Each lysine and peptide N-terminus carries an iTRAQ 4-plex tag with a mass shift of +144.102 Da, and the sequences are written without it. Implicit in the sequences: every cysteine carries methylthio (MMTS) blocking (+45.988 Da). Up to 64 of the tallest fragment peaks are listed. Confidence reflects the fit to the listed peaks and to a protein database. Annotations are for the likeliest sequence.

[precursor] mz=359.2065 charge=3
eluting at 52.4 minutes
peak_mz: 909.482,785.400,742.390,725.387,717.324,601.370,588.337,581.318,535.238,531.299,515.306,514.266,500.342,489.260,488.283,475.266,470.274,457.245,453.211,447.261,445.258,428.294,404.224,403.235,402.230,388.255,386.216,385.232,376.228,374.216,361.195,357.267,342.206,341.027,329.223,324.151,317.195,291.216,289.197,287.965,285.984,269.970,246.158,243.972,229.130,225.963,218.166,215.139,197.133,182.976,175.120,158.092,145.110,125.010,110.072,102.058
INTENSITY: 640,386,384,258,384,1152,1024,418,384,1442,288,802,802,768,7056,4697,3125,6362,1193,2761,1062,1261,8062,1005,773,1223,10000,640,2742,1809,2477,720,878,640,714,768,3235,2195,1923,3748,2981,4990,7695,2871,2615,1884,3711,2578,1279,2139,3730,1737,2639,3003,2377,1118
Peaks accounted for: 145.110 is tag ion, 158.092 is y1-NH3, 175.120 is y1, 218.166 is a1, 229.130 is y2-NH3, 246.158 is b1, 289.197 is a2, 317.195 is b2, 386.216 is b3-H2O, 404.224 is b3, 470.274 is y4-H2O, 475.266 is b4, 488.283 is y4, 601.370 is y5
Top candidate: TASALEIAR (high, 99%)
Elemental formula: C43[13C]3H82N13[15N]O15
Backbone bonds with an ion: 6 of 8

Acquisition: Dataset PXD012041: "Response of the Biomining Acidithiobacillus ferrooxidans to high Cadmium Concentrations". The sample is from Acidithiobacillus ferrooxidans ATCC 53993. The sample: strain: ATCC 53993; material: cells; itraq mix: control (114), adapted to 100 mM CdSO4 (115), 60 min shock in 75 mM CdSO4 (116). Digestion protease: trypsin. Instrument for these spectra: TripleTOF 5600.